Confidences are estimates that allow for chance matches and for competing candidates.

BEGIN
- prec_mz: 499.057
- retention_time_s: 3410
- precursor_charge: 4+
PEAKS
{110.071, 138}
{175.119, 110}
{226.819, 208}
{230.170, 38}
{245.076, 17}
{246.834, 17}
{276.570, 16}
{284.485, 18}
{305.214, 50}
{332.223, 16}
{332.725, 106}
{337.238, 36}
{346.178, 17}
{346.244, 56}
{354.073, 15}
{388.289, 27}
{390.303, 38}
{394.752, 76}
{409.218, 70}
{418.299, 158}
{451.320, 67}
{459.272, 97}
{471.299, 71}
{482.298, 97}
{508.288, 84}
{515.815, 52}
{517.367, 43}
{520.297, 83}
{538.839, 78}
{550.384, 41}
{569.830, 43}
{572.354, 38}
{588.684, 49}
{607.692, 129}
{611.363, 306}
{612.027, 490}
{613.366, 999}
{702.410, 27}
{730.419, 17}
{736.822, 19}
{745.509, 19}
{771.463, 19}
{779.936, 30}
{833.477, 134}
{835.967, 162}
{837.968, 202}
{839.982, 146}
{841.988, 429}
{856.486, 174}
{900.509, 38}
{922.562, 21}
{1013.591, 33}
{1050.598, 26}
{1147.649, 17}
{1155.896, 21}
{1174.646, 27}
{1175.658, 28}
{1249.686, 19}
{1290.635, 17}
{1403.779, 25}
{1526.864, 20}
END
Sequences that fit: {"[TMTpro]-IVRDELLGEGK[TMTpro]R": "99%"}
Molecular formula: C75[13C]14H155N21[15N]4O25; Calculated mass: 1992.1977 Da; Explained intensity: 22%; Bonds covered: 9 of 11; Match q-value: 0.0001; Measured neutral mass: 1992.199 Da
Ions assigned: y1 175.119; y3 2+ 332.725; y6 2+ 482.298; y7 2+ 538.839; b1 418.299; b2 517.367; b3 2+ 337.238; b4 2+ 394.752; b5 2+ 459.272; b6 2+ 515.815; b7 2+ 572.354; y5-NH3 833.477; y10-NH3 2+ 730.419; b4-NH3 771.463; b5-NH3 900.509; b6-NH3 1013.591; a1 390.303; tag ion 305.214

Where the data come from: Protease for the digest: trypsin. MS used: Orbitrap Fusion Lumos.